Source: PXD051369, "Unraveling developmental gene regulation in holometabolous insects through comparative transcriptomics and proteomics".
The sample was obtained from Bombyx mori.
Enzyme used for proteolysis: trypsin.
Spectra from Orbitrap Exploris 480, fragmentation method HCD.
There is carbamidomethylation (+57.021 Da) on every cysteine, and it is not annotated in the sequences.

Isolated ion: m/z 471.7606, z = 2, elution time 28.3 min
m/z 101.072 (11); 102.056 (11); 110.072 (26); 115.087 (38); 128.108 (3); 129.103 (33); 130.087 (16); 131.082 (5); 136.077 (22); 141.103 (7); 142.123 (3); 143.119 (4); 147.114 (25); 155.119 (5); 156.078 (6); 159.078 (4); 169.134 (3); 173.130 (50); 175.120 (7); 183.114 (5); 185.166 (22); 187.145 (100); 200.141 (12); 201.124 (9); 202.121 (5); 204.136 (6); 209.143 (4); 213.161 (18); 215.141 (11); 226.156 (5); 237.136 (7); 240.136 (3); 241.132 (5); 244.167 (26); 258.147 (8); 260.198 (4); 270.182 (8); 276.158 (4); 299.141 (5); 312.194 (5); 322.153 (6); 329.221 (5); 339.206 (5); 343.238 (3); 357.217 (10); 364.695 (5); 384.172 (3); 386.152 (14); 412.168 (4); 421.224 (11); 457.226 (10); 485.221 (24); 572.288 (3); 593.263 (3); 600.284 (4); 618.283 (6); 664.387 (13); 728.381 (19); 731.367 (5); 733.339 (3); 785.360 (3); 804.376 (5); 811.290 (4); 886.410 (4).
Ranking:
  TITM[Oxidation]HVPK, probability 99%
Modified residues: oxidation on M4
Calculated mass: 941.5004 Da
Error: +6.6 ppm
Protein: Mitochondrial aldehyde dehydrogenase (692889, Q2F5Y9)
Location: 477-484
Species: Bombyx mori
Order taken from the database: T1-I2, T3-H5
Peaks accounted for: 147.114 is y1 | 244.167 is y2 | 343.238 is y3 | 728.381 is y6 | 364.695 is y6 2+ | 215.141 is b2 | 600.284 is b5 | 129.103 is y1-H2O | 130.087 is y1-NH3 | 226.156 is y2-H2O | 664.387 is y6-CH4SO | 187.145 is a2 | 572.288 is a5 | 384.172 is internal M[Oxidation]HV | 386.152 is internal TM[Oxidation]H | 485.221 is internal TM[Oxidation]HV | 110.072 is imm. H